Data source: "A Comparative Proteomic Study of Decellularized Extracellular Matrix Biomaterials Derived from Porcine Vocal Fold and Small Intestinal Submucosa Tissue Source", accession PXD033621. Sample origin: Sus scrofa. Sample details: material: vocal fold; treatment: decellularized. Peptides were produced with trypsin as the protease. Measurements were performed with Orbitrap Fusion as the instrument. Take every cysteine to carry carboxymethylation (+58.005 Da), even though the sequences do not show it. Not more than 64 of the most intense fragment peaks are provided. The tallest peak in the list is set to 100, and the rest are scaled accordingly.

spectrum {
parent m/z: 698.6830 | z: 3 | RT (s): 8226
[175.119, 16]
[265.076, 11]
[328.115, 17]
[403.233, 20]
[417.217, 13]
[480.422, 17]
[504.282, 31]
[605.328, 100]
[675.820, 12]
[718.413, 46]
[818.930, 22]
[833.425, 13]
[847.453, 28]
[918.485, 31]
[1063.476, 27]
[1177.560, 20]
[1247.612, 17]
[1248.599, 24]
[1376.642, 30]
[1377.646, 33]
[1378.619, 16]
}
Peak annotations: [(175.119, "y1+"), (403.233, "y3+"), (504.282, "y4+"), (605.328, "y5+"), (718.413, "y6+"), (847.453, "y7+"), (918.485, "y8+"), (328.115, "b3+"), (1063.476, "b9+"), (1247.612, "b11+"), (1376.642, "b12+"), (1377.646, "b12+ isotope")]
Candidate: (+27.99)-SDPIQELHDLAEITTLDR (85%)
Mods: formylation on the N-terminus; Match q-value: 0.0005; Precursor neutral mass: 2093.027 Da